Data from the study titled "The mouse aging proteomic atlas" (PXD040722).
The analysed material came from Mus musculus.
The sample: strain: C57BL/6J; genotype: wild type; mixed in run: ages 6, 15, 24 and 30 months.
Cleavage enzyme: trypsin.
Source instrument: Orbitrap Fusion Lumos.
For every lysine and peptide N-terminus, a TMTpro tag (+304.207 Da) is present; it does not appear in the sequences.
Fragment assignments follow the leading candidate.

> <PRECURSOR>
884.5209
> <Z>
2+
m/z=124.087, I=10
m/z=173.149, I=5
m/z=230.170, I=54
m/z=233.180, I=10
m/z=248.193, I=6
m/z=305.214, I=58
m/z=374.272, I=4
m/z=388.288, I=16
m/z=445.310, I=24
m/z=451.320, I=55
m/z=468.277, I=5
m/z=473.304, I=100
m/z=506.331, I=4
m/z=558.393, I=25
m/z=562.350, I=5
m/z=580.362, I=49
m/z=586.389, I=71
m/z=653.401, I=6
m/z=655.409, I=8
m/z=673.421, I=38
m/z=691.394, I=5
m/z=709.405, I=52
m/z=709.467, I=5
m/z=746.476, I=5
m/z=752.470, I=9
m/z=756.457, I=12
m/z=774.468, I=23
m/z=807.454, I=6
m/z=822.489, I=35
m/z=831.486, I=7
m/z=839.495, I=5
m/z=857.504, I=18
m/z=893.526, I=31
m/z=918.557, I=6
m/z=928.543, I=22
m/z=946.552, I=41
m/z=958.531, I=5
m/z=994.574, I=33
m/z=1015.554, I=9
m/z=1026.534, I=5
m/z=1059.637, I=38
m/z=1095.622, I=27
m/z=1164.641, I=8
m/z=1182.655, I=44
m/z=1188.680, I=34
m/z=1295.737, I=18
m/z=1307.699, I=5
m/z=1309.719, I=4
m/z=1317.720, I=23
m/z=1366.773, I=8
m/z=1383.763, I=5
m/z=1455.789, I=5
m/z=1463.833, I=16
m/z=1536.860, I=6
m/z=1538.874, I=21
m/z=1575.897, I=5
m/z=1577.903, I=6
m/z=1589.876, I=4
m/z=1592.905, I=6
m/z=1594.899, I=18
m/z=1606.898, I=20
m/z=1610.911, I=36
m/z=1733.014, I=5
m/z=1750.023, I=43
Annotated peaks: 451.32 = y1 +K, 580.36 = y2 +E, 709.41 = y3 +E, 822.49 = y4 +L, 893.53 = y5 +A, 994.57 = y6 +T, 1095.62 = y7 +T, 1182.66 = y8 +S, 1295.74 = y9 +L, 1366.77 = y10 +A, 473.30 = b2 +PA, 586.39 = b3 +L, 673.42 = b4 +S, 774.47 = b5 +T, 946.55 = b7 +TA, 1059.64 = b8 +L, 1188.68 = b9 +E, 1317.72 = b10 +E, 562.35 = y2-H2O, 691.39 = y3-H2O, 1164.64 = y8-H2O, 655.41 = b4-H2O, 756.46 = b5-H2O, 857.50 = b6-H2O, 928.54 = b7-H2O, 374.27 = a1, 445.31 = a2, 558.39 = a3, 746.48 = a5, 918.56 = a7, 305.21 = tag ion
Peptide: PALSTTALEEK (prob. 99%)
Modified residues: only the fixed ones
Molecular formula: C66[13C]14H136N14[15N]4O25
Calculated mass: 1767.0275 Da
Intensity explained: 71%
Backbone bonds with an ion: 10 of 10
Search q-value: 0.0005
Protein's organism: Mus musculus
Order not shown by the fragments: none